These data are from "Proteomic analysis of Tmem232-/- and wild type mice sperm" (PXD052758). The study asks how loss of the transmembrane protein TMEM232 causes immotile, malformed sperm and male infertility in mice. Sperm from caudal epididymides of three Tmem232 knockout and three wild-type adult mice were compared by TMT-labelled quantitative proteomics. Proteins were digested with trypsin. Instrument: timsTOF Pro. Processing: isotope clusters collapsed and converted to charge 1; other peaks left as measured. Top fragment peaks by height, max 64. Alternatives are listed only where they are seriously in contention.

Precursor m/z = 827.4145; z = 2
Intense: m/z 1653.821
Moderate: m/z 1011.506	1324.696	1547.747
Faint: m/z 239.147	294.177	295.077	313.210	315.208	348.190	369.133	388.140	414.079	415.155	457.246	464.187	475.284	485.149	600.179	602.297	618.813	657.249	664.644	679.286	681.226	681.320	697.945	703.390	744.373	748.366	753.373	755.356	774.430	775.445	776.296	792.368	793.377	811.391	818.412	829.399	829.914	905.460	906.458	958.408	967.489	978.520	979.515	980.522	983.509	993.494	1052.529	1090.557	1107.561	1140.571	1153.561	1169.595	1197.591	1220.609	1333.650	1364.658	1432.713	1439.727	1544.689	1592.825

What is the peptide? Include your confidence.
VDDVRPEVTWYFK
How sure: very high, 99%

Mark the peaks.
y2 at 294.177, y3 at 457.246, y5 at 744.373, b7-H2O at 793.377, b7 at 811.391, precursor-H2O²⁺ at 818.412, a9 at 983.509, b9-H2O at 993.494, b9 at 1011.506, y8-NH3 at 1052.529, a10 at 1169.595, b10 at 1197.591, y10 at 1324.696, y11 at 1439.727, precursor at 1653.821

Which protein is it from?
Prostaglandin F2 receptor negative regulator (Ptgfrn, Q9WV91), residues 306 to 318.